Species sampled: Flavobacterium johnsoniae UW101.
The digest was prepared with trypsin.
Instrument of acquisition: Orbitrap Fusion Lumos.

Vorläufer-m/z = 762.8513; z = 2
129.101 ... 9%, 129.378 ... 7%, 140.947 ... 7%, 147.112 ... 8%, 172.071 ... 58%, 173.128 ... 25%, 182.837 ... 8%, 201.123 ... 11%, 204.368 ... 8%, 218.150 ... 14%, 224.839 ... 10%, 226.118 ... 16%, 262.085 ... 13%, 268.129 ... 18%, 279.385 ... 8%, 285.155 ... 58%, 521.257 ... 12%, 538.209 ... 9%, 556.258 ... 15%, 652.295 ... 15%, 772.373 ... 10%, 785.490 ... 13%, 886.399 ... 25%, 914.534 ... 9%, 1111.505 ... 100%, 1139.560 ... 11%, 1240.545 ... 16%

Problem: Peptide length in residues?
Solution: Peptide length = 14 residues.

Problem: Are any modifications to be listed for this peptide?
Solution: The answer is no.

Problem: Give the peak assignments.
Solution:
* 147.112 = y1
* 521.257 = y5
* 652.295 = y6
* 886.399 = y8
* 1111.505 = y10
* 556.258 = y10++
* 1240.545 = y11
* 172.071 = b2
* 285.155 = b3
* 129.101 = y1-H2O
* 268.129 = b3-NH3
* 226.118 = int. PQ

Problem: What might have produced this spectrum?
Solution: NGIEPQSFMSEGTK
Est. probability: 0.99
Competing matches: nothing close

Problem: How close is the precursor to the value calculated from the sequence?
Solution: A theoretical m/z of 762.8536 puts the error at -3.0 ppm.

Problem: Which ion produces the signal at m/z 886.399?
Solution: The peak at m/z 886.399 is the ion y8, which here means the last 8 residues (SFMSEGTK), charge 1+.

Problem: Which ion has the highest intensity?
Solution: At m/z 1111.505: y10, corresponding to the last 10 residues (PQSFMSEGTK), charge 1+.

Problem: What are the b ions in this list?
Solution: b2 and b3.